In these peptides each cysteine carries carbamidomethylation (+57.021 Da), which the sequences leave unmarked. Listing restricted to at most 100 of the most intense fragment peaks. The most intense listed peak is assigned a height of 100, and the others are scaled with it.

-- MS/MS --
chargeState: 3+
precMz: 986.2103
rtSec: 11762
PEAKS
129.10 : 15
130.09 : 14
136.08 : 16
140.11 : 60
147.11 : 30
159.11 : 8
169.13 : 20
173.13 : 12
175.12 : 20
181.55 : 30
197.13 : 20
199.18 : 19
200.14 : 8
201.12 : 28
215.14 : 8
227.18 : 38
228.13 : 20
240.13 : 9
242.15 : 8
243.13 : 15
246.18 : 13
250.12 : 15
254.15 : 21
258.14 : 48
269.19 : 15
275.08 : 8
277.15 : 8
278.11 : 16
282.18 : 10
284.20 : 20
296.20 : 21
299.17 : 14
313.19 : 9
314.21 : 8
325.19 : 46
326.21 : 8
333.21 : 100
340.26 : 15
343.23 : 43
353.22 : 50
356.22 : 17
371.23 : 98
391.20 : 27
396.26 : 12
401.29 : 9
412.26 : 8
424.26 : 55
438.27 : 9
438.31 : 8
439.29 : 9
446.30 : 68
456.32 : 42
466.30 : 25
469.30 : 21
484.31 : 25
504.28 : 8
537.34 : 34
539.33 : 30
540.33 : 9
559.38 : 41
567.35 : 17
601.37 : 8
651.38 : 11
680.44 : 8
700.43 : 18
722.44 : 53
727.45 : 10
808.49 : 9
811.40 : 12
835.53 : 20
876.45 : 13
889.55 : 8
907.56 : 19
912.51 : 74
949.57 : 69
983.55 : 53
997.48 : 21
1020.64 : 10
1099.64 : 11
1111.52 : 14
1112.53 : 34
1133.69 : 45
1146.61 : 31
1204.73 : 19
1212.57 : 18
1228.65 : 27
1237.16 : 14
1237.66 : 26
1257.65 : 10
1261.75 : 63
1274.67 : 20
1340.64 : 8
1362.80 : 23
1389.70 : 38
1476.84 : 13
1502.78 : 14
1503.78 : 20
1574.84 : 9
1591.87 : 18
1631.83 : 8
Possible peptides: {"ISLGLPVGAVINCADNTGAK(+56.03)NLYIISVK": "90%"}
Modified residues: propionylation on K20
Calculated monoisotopic mass: 2955.6103 Da
Error: -0.4 ppm
Intensity explained: 66%
Backbone bonds with an ion: 22 of 27
Protein: Large ribosomal subunit protein uL14 (RPL23, P62829)
Species: Homo sapiens
What each peak is:
m/z 333.21: y3
m/z 371.23: b4
m/z 949.57: y8
m/z 446.30: y4
m/z 1261.75: y11
m/z 424.26: int(PVGAV)
m/z 722.44: y6
m/z 353.22: b4-H2O
m/z 258.14: int(SLG)
m/z 325.19: int(PVGA)
m/z 1133.69: y9
m/z 343.23: a4
m/z 456.32: a5
m/z 559.38: y5
m/z 227.18: int(II)
m/z 537.34: int(PVGAVI)
m/z 147.11: y1
m/z 201.12: b2
m/z 1228.65: y23-NH3++
m/z 391.20: int(NLY)
m/z 1237.66: y23++ iso1
m/z 484.31: b5
m/z 466.30: b5-H2O
m/z 1362.80: y12
m/z 254.15: int(PVG)
m/z 296.20: b3-H2O
m/z 228.13: int(IN)
m/z 835.53: y7
m/z 284.20: int(LGL)
m/z 197.13: int(PV)
m/z 169.13: int(PV-CO)
m/z 199.18: int(II-CO)
m/z 1204.73: y10
m/z 907.56: b10
m/z 1591.87: y14
m/z 567.35: y9++
m/z 136.08: immonium Y
m/z 129.10: y1-H2O
m/z 1237.16: y23++
m/z 130.09: y1-NH3
m/z 299.17: int(K(+56.03)N)
m/z 246.18: y2
m/z 1476.84: y13
m/z 173.13: a2
m/z 1020.64: b11
m/z 808.49: b9
m/z 240.13: int(SLG-H2O)
m/z 1574.84: y14-NH3
m/z 313.19: int(GAK(+56.03))
m/z 889.55: b10-H2O
m/z 504.28: int(NLYI)
m/z 680.44: b7
m/z 277.15: int(LY)
m/z 412.26: int(K(+56.03)NL)
m/z 275.08: int(NC)
m/z 215.14: y4-NH3++
m/z 200.14: int(IN-CO)
m/z 314.21: b3

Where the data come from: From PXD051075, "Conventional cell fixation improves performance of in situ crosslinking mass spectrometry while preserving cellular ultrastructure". The study covers Escherichia coli and Homo sapiens. Live, formaldehyde-fixed or fixed+permeabilized A549 cells labeled with 1 mM NHS ester for 30 min, Tris-quenched, formaldehyde reversed by boiling, SP3 cleanup, trypsin digest, C18 ZipTip; nanoLC C18 50 cm, Orbitrap Eclipse DDA stepped HCD. For digestion, trypsin was used. The peptide ions were fragmented by HCD; the mass spectrometer was Orbitrap Eclipse.